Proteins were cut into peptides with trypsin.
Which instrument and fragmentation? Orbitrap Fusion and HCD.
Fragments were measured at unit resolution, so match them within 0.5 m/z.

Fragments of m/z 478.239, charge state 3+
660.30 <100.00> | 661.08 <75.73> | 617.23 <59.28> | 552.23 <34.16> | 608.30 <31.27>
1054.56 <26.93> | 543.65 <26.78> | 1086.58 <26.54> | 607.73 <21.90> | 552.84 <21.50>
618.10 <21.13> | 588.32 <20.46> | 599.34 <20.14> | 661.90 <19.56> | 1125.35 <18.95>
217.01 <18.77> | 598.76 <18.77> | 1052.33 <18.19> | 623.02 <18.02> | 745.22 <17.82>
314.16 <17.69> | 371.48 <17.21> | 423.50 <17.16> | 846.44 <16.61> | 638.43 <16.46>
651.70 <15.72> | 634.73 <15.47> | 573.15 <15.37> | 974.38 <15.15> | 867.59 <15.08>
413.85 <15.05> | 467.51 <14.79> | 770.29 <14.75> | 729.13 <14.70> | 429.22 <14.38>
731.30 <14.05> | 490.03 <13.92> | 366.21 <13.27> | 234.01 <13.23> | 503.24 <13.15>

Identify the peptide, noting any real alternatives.
1. LSEEQDRVQNSK - 99%

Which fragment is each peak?
y2+ +SK at 234.01; y6+ at 731.30; y6++ at 366.21; y7+ +D at 846.44; y8+ +Q at 974.38; y9++ +E at 552.23; y10++ +E at 617.23; y11++ +S at 660.30